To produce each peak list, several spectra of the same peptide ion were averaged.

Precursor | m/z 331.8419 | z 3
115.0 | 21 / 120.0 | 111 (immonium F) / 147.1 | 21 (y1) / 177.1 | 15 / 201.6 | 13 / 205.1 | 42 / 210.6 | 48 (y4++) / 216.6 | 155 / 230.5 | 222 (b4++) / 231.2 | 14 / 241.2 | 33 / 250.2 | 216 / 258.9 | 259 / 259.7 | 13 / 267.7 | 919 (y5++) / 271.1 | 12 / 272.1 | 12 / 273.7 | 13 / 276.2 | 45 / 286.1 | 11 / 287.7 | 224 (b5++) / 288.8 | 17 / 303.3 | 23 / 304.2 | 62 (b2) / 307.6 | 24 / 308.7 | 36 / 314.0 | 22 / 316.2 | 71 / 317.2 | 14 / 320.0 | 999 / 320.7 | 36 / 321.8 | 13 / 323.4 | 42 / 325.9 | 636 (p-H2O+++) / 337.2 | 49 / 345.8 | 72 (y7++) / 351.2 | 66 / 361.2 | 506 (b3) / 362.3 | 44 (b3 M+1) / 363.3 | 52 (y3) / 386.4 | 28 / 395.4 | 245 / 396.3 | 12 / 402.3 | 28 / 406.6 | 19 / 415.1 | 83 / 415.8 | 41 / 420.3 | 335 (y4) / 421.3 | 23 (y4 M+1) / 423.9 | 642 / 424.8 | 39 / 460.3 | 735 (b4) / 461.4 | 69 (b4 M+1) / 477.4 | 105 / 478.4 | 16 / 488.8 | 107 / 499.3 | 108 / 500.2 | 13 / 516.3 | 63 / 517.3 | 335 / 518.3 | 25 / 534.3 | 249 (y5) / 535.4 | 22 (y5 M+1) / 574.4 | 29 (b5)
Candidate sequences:
  RFGVNGSEK [99%]
Modifications: none | Calculated monoisotopic mass: 992.5039 Da | Bond coverage: 6 of 8 | Species: Gallus gallus

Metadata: Organism(s): Gallus gallus. Precursors were fragmented using CID. The fragment scans are low resolution (about ±0.5 m/z).